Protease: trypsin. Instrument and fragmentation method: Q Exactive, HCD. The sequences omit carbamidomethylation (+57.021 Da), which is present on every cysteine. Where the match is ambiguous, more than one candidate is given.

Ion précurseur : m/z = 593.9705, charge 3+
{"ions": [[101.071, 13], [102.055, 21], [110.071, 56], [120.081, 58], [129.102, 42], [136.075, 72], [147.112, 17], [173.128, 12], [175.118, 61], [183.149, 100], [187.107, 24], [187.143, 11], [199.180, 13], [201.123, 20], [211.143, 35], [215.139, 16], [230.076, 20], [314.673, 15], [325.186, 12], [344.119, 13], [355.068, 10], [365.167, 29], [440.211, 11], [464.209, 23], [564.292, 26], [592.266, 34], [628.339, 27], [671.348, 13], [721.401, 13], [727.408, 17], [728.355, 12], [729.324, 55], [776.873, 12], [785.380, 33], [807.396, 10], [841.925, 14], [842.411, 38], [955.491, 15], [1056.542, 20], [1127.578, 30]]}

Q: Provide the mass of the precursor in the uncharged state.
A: That works out to 1778.890 Da: (m/z − 1.00728) × 3.

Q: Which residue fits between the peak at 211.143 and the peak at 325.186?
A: The step is 114.043; asparagine (N) has residue mass 114.043 and matches it.

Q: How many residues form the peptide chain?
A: Residues: 16.

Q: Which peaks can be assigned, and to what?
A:
y1	175.118
y4	464.209
y5	592.266
y6	729.324
y6^2	365.167
y7	842.411
y8	955.491
y9	1056.542
y10	1127.578
y10^2	564.292
y13^2	728.355
y14^2	785.380
y15^2	841.925
b2	211.143
b3	325.186
b4	440.211
y14-NH3^2	776.873
b8-H2O	807.396
a2	183.149
TL-CO internal	187.143
TL internal	215.139
ND internal	230.076
NDN internal	344.119
Q immonium	101.071
H immonium	110.071

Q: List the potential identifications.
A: PLNDNVATLLHQSSDR
Match confidence: confident, 99%
Other candidates: -